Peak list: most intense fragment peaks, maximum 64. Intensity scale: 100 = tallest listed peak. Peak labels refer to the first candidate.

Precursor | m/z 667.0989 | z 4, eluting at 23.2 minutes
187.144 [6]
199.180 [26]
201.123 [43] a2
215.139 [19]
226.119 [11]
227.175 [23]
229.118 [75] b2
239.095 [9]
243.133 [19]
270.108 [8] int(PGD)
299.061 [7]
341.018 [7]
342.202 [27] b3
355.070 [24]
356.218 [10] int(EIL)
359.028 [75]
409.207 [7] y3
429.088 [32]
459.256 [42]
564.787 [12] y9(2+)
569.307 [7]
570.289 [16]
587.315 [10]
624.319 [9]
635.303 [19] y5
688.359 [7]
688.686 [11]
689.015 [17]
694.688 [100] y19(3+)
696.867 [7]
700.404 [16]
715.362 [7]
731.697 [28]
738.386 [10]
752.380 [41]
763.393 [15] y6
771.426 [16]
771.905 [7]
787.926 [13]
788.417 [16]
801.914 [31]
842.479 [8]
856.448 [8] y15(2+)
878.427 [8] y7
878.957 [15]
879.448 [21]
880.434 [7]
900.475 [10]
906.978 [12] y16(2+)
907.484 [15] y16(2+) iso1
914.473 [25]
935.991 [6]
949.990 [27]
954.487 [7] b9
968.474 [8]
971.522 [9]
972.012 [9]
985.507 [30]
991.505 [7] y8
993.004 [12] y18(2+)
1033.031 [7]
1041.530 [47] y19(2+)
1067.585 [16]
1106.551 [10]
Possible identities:
  VEILEPGDTGLIKGDHLDKPEFDK 99%
Modifications: none | Chemical formula: C119H189N29O40 | Theoretical neutral mass: 2664.3647 Da | Precursor error: +0.7 ppm | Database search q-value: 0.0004 | Protein match: DNA-directed RNA polymerase subunit beta' (rpoC, Q9AAU1) | Protein positions: 1260-1283 | Neutral mass: 2664.366 Da | Stretches of unproven order: V1-E2, L4-E5, G7-D8, G10-D15, P20-E21, F22-K24

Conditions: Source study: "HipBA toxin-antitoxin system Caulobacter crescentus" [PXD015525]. organism=Caulobacter vibrioides NA1000. Proteins were subjected to digestion with trypsin. The peptide ions were fragmented by HCD; the mass spectrometer was Q Exactive.